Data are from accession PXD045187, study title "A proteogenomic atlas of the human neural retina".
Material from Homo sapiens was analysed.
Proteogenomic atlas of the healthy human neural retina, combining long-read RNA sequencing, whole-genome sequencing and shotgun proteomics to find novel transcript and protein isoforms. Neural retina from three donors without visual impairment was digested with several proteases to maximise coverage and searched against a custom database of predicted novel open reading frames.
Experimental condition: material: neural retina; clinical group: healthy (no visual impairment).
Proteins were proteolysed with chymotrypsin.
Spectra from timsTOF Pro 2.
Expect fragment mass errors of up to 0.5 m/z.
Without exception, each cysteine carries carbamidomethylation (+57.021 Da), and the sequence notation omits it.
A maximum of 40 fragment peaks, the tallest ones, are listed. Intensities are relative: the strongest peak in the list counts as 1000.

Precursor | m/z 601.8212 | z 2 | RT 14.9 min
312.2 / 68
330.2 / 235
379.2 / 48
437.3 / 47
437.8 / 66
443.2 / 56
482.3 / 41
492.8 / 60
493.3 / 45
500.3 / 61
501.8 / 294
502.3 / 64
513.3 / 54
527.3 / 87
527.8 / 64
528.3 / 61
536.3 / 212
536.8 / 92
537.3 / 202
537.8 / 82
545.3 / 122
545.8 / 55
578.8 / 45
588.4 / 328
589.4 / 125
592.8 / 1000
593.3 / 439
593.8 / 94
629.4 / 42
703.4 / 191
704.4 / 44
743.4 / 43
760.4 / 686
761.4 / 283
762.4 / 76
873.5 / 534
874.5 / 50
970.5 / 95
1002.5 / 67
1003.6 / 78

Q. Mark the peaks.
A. b3-H2O at 312.2 | b3 at 330.2 | y8 2+ at 437.3 | b4 at 443.2 | b5-H2O at 482.3 | y9-H2O 2+ at 492.8 | b5 at 500.3 | y9 2+ at 501.8 | b10 2+ at 536.3 | y5 at 588.4 | y5 13C at 589.4 | precursor-H2O 2+ at 592.8 | y6 at 703.4 | y6 13C at 704.4 | y7-NH3 at 743.4 | y7 at 760.4 | y7 13C at 761.4 | y8 at 873.5 | y8 13C at 874.5 | b9 at 970.5 | y9 at 1002.5

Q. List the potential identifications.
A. EAELGDARKTL
How sure: 0.99
Next best: -

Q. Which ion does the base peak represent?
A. mz=592.8; ion=precursor-H2O 2+; description=the whole peptide after loss of water

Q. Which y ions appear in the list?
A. y5, y6, y7, y8 and y9.